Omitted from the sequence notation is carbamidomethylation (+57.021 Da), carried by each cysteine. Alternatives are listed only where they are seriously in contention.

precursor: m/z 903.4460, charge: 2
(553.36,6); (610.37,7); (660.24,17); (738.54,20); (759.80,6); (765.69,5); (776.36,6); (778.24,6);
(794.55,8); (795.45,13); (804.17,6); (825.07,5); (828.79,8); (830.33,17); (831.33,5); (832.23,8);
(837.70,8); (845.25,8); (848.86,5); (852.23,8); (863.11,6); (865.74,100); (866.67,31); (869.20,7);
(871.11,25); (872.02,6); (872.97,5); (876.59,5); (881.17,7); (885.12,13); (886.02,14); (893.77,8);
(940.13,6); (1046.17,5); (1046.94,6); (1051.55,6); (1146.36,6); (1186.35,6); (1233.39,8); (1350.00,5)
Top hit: AM(+15.99)EVDTTVLGLSPEEAK (90%)
Modified residues: oxidation on M2
Chemical formula: C76H128N18O30S
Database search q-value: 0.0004
From protein: Glucose-1-phosphate adenylyltransferase (KP509_10G070100, A0A8T2U2Y2)
Residues: 280-296
Organism: Ceratopteris richardii
Order not fixed by the main ion series: A1-M2, E3-V8, G10-L11, P13-K17
Labelled peaks: 830.33 [y8]; 660.24 [y6]; 1233.39 [b12]; 794.55 [y15²⁺]; 845.25 [b8-H2O]; 863.11 [b8]; 1146.36 [b11]; 831.33 [y8 M+1]

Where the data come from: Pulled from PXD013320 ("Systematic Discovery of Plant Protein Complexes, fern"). This one is from Ceratopteris richardii. The sample: run type: fraction series; material: frond extract; extract: native extract, size exclusion chromatography. Proteins were subjected to digestion with trypsin. Data were collected on Orbitrap Fusion. Low-resolution MS/MS; allow 0.5 m/z on fragment masses.